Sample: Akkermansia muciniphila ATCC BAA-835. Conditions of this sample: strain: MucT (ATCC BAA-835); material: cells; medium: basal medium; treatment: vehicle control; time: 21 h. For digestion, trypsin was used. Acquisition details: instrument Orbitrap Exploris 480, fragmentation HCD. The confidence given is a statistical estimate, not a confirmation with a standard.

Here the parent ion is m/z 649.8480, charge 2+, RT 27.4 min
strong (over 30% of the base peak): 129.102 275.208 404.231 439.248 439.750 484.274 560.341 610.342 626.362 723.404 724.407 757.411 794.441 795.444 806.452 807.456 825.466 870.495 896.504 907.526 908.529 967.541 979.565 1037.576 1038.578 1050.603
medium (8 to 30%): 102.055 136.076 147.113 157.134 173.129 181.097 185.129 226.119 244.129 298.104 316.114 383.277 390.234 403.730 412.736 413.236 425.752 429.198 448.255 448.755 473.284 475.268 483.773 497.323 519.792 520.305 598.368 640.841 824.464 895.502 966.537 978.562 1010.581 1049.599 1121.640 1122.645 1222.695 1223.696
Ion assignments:
473.28 y4
610.34 y5 +H
757.41 y6 +F
870.50 y7 +I
316.11 b3 +EGE
429.20 b4 +L
298.10 b3-H2O
102.06 a1
640.84 precursor-H2O^2+
Candidate peptides:
#1 EGELIFHNLAR	almost certain
Modifications: none | Theoretical neutral mass: 1297.6779 Da | Cleavages seen: 5 of 10 | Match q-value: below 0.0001 | Protein: DNA topoisomerase (Amuc_0898, B2UQJ6) | Protein positions: 115-125 | Species: Akkermansia muciniphila | Observed mass: 1297.681 Da